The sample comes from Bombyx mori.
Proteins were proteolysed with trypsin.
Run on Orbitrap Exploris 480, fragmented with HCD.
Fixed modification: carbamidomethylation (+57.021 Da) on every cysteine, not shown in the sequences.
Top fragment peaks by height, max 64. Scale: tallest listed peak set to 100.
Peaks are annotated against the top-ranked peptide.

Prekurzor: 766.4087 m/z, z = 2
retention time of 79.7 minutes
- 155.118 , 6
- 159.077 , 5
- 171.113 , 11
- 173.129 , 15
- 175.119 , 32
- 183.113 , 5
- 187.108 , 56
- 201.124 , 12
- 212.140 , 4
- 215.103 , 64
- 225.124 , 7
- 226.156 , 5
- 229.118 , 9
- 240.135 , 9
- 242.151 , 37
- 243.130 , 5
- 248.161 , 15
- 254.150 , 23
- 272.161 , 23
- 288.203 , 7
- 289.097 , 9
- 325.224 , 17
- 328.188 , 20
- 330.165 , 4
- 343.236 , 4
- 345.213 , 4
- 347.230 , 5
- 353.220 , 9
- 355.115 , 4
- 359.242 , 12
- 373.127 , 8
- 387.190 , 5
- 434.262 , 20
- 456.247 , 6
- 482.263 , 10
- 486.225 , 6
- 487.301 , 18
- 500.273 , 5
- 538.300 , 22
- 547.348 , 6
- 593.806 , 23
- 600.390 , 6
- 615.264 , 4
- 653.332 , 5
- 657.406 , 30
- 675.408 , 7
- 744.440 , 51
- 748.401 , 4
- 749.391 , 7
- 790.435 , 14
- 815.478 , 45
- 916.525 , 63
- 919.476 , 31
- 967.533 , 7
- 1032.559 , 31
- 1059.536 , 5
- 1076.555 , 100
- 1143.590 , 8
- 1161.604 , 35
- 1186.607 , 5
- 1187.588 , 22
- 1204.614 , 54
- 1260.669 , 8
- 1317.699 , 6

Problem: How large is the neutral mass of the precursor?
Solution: The m/z less the proton mass (1.00728), all multiplied by 2, is 1530.803 Da.

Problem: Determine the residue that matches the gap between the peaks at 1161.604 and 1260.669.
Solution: The separation is 99.065, consistent with valine (V) at residue mass 99.068.

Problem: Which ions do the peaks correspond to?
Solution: [(248.161, "y2 +TK"), (347.230, "y3 +V"), (434.262, "y4 +S"), (547.348, "y5 +I"), (675.408, "y6 +Q"), (790.435, "y7 +D"), (919.476, "y8 +E"), (1032.559, "y9 +I"), (1161.604, "y10 +E"), (1260.669, "y11 +V"), (171.113, "b2 +LG"), (272.161, "b3 +T"), (500.273, "b5 +VE"), (1143.590, "y10-H2O"), (254.150, "b3-H2O"), (353.220, "b4-H2O"), (482.263, "b5-H2O"), (330.165, "int. TVE"), (387.190, "int. GTVE"), (486.225, "int. IEDQ")]

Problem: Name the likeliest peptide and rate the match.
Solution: LGTVEIEDQISVTK
Confidence: probable
Other possibilities: nothing close
Another precursor seems to contribute: DVIQCTASGIQAIR (2+, m/z 766.40): y1 175.119, b2 215.103, y2 288.203, b3 328.188, y3 359.242, b4 456.247, y4 487.301, y6 657.406, y7 744.440, y8 815.478, y9 916.525, y10 1076.555, y11 1204.614, y12 1317.699